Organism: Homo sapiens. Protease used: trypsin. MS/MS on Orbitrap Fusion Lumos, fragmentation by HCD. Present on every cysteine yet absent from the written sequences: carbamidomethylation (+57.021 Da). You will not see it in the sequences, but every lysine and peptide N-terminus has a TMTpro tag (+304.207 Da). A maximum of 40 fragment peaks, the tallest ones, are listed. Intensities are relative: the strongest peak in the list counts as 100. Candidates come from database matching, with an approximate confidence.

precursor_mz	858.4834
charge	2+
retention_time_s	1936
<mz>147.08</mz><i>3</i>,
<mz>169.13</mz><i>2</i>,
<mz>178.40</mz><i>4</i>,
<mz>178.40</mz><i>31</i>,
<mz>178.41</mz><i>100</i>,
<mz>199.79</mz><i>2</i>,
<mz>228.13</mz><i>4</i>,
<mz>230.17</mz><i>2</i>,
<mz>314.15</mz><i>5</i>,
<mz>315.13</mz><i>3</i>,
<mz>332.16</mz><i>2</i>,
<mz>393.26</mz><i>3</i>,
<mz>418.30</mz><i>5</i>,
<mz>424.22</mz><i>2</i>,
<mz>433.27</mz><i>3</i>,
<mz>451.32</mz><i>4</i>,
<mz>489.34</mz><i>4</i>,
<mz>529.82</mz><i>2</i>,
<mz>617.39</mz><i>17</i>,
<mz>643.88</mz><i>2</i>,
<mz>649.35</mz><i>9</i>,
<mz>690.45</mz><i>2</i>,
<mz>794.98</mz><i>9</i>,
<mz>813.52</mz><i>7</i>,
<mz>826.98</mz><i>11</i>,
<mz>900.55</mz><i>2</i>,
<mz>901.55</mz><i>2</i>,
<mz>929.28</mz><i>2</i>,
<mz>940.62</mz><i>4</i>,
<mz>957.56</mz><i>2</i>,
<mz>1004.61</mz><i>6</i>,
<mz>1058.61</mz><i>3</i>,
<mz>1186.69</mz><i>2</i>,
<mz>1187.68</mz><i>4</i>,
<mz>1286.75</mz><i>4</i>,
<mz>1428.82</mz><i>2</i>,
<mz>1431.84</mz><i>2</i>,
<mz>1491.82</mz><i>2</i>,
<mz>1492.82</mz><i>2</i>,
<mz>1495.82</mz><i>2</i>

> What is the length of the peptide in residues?
The peptide is 14 residues long.

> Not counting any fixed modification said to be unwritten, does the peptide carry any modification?
No reportable modification.

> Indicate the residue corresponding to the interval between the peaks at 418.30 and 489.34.
Delta = 71.04; match: alanine (A) (residue mass 71.04).

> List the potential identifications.
LAQPVSGTQVVQGQ (confidence 99%)

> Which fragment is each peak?
| m/z | ion |
|---|---|
| 147.08 | y1 |
| 332.16 | y3 |
| 418.30 | b1 |
| 489.34 | b2 |
| 617.39 | b3 |
| 813.52 | b5 |
| 900.55 | b6 |
| 957.56 | b7 |
| 1058.61 | b8 |
| 314.15 | y3-H2O |
| 315.13 | y3-NH3 |
| 901.55 | b6 isotope |

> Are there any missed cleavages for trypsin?
It has none.

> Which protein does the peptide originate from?
Nuclear transcription factor Y subunit gamma (NFYC, Q13952), residues 253 to 266.

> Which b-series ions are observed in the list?
b1, b2, b3, b5, b6, b7 and b8.

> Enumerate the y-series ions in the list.
y1 and y3.